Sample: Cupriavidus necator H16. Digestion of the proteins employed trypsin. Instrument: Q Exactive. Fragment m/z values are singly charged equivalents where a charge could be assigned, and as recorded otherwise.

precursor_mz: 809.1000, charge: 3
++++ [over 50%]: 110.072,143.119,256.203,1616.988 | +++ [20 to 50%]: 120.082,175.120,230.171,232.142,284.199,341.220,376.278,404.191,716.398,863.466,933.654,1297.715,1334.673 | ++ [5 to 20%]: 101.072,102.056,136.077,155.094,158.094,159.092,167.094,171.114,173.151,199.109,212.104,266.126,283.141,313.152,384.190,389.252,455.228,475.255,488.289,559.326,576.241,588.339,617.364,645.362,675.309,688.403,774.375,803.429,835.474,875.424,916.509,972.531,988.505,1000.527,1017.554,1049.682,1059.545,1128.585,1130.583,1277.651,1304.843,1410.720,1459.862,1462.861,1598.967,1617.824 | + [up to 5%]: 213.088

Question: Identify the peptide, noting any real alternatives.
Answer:
1. [TMT6plex]-NMIGAFHQPNAVIADIDTLR	99%

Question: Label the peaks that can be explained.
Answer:
101.072: Q immonium
110.072: H immonium
120.082: F immonium
158.094: y1-NH3
175.120: y1
230.171: cleaved tag
283.141: int(PNA)
284.199: int(AVI)
389.252: y3
475.255: b2
588.339: b3
617.364: y5
645.362: b4
688.403: a5
716.398: b5
803.429: y7
835.474: a6
863.466: b6
916.509: y8
972.531: a7
1000.527: b7
1128.585: b8
1297.715: y12
1410.720: b11

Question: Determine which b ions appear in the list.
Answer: b2, b3, b4, b5, b6, b7, b8 and b11.

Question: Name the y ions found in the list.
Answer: y1, y3, y5, y7, y8 and y12.